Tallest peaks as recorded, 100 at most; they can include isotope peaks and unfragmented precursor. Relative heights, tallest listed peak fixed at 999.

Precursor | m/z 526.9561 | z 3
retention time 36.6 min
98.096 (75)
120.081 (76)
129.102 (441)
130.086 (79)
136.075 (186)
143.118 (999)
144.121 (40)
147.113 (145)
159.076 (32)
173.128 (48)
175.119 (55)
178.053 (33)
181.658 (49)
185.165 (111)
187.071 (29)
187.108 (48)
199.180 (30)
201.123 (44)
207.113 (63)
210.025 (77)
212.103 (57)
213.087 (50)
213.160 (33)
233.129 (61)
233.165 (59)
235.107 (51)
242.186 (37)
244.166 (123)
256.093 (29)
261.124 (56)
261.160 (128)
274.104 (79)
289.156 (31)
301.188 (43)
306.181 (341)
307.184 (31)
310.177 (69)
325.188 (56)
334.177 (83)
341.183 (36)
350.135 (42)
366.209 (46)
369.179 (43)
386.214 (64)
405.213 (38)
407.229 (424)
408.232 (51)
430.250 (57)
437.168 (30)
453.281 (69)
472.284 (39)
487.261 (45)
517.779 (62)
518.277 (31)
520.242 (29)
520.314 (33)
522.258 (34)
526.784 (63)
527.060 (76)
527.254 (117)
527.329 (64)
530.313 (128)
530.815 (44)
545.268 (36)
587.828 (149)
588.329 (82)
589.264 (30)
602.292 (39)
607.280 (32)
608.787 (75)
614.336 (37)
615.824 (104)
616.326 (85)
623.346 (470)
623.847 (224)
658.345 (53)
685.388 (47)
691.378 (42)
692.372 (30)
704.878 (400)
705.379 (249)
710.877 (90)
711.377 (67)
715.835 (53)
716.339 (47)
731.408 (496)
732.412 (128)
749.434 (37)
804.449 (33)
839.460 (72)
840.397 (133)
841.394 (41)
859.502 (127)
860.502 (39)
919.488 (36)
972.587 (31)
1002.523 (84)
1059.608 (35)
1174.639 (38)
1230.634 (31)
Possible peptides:
1) [Carbamidomethyl]-IYADSLKPNIPYK (prob. 85%)
Mods: carbamidomethylation on the N-terminus; Monoisotopic mass: 1577.8453 Da; Matched intensity: 69%; Bond coverage: 11 of 12; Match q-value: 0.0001; From protein: Afadin (Afdn, Q9QZQ1); Protein positions: 252-264; Taxon: Mus musculus; Order not fixed by the main ion series: P8-N9
Assigned peaks:
y(1)	147.113
y(2)	310.177
y(3)	407.229
y(4)	520.314
y(6)	731.408
y(6)++	366.209
y(7)	859.502
y(7)++	430.250
y(8)	972.587
y(9)++	530.313
y(10)	1174.639
y(10)++	587.828
y(11)++	623.346
y(12)++	704.878
b(2)	334.177
b(3)	405.213
b(4)	520.242
y(1)-H2O	129.102
y(1)-NH3	130.086
y(11)-H2O++	614.336
b(5)-H2O	589.264
a(1)	143.118
a(2)	306.181
int AD-CO	159.076
int SL-CO	173.128
int AD	187.071
int SL	201.123
int YA-CO	207.113
int PN	212.103
int PY-CO	233.129
int YA	235.107
int LK	242.186
int ADS-H2O	256.093
int PY	261.124
int ADS	274.104
int PNI	325.188
int YAD	350.135
int YADS	437.168
int LKPN	453.281
imm. Y	136.075
a(1) 13C	144.121
a(2) 13C	307.184
y(3) 13C	408.232
y(9)++ 13C	530.815
y(10)++ 13C	588.329
y(11)++ 13C	623.847
y(12)++ 13C	705.379
y(6) 13C	732.412
y(7) 13C	860.502

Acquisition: Organism of origin: Mus musculus. Sample details: material: keratinocytes; genotype: Cre-inducible TurboID-MAP3K1 transgenic. The peptides result from digestion with trypsin. The measurements used Orbitrap Eclipse as the mass spectrometer and HCD for fragmentation.